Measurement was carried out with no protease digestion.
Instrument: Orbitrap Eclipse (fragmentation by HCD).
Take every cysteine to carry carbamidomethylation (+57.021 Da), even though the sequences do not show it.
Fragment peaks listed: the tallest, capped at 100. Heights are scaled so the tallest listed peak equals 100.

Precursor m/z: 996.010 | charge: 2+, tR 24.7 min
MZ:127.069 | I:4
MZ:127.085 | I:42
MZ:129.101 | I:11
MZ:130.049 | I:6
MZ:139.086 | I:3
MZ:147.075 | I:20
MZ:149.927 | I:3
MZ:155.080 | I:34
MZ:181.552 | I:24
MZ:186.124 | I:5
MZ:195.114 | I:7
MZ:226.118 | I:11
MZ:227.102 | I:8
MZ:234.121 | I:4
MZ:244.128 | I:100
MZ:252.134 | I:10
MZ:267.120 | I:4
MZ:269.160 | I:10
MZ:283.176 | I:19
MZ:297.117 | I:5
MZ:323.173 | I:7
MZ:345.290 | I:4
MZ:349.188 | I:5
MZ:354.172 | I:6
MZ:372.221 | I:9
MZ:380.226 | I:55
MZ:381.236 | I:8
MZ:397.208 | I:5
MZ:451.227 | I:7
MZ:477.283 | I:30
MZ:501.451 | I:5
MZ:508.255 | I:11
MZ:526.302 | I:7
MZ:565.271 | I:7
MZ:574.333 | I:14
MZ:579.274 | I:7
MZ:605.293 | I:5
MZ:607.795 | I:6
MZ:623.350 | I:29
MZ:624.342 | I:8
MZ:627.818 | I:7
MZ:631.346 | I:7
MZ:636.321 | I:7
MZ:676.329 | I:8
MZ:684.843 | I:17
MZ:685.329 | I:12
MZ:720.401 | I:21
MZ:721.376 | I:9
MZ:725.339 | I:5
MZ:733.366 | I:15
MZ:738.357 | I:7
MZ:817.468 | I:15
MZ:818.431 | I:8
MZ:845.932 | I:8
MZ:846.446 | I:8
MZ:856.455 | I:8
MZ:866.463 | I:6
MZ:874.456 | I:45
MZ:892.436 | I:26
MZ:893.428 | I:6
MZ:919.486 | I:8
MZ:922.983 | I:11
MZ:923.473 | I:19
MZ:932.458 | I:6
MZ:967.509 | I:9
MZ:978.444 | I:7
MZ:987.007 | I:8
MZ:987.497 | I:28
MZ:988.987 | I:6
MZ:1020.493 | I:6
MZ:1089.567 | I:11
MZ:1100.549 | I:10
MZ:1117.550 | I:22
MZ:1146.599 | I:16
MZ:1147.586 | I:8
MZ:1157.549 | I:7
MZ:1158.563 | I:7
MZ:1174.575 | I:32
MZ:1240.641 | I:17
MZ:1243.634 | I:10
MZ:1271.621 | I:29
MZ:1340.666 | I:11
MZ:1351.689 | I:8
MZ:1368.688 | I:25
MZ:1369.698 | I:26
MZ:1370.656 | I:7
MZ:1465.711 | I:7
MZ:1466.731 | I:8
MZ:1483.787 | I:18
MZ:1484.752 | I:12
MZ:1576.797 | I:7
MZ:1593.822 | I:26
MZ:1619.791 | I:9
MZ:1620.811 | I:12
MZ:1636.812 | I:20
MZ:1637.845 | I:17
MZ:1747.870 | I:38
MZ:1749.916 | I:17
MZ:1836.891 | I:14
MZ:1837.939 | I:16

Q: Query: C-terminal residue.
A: Glutamine, symbol Q.

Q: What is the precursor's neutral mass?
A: Taking the proton mass 1.00728 off the m/z and then multiplying by 2 gives 1990.005 Da.

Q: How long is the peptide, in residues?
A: Residue count: 20.

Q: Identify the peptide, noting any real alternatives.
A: GPPQQGGNRPQGPPPPGKPQ
Posterior probability: 0.99
Competing matches: none close

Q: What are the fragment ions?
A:
147.075 y_1 +Q
244.128 y_2 +P
372.221 y_3 +K
526.302 y_5 +PG
623.350 y_6 +P
720.401 y_7 +P
817.468 y_8 +P
1483.787 y_15
967.509 y_19++
155.080 b_2 +GP
252.134 b_3 +P
508.255 b_5 +QQ
565.271 b_6 +G
892.436 b_9 +GNR
1117.550 b_11 +PQ
1174.575 b_12 +G
1271.621 b_13 +P
636.321 b_13++
1368.688 b_14 +P
684.843 b_14++
1465.711 b_15 +P
733.366 b_15++
1619.791 b_17 +PG
1747.870 b_18 +K
874.456 b_18++
922.983 b_19++ +P
130.049 y_1-NH3
226.118 y_2-H2O
227.102 y_2-NH3
1466.731 y_15-NH3
234.121 b_3-H2O
1157.549 b_12-NH3
579.274 b_12-NH3++
676.329 b_14-NH3++
127.085 a_2
1243.634 a_13
987.007 parent-H2O++
987.497 parent-NH3++
186.124 int. GK
195.114 int. PP
283.176 int. PGK
323.173 int. PPQ
349.188 int. GPPP
380.226 int. PPGK
451.227 int. PPQQ
477.283 int. PPPGK
574.333 int. PPPPGK
1158.563 b_12-NH3 isotope
1369.698 b_14 isotope

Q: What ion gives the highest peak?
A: The peak at m/z 244.128 is the ion y_2, which here means the last 2 residues (PQ), charge 1+.

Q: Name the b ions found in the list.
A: b2, b3, b5, b6, b9, b11, b12, b13, b14, b15, b17, b18 and b19.

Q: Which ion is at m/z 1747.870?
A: m/z 1747.870 is due to b_18, that is, the first 18 residues (GPPQQGGNRPQGPPPPGK), charge 1+.

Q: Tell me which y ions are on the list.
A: y1, y2, y3, y5, y6, y7, y8, y15 and y19.